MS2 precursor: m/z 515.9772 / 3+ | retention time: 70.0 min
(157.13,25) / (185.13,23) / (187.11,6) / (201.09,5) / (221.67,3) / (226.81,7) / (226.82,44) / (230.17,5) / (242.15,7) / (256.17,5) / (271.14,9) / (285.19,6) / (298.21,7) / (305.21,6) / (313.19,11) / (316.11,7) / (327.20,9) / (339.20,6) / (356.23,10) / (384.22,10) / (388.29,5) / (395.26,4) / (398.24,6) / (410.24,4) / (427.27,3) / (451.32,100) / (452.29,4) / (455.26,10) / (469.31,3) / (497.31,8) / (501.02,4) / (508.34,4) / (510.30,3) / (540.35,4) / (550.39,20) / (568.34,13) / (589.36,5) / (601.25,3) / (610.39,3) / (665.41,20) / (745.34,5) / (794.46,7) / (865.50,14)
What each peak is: 451.32 -> y1+ | 157.13 -> a2+ | 185.13 -> b2+ | 550.39 -> y2+ | 665.41 -> y3+ | 865.50 -> y5+ | 568.34 -> b7+ | 313.19 -> int. AAGI | 271.14 -> int. AAAG | 327.20 -> int. LAAA | 794.46 -> y4+ | 242.15 -> int. AGI | 298.21 -> b3+ | 316.11 -> int. AED | 305.21 -> whole tag | 256.17 -> int. LAA | 201.09 -> int. AE | 540.35 -> a7+ | 510.30 -> precursor-NH3+++
Sequences that fit:
1) AILAAAGIAEDVK[TMTpro]	99%
Modifications: a TMTpro tag on K13 | Calculated monoisotopic mass: 1544.9098 Da | Intensity explained: 63% | Bonds covered: 8 of 12 | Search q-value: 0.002 | Order taken from the database: A1-I2, A4-G7

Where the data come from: Proteins were digested with trypsin. Instrument used: Orbitrap Fusion Lumos.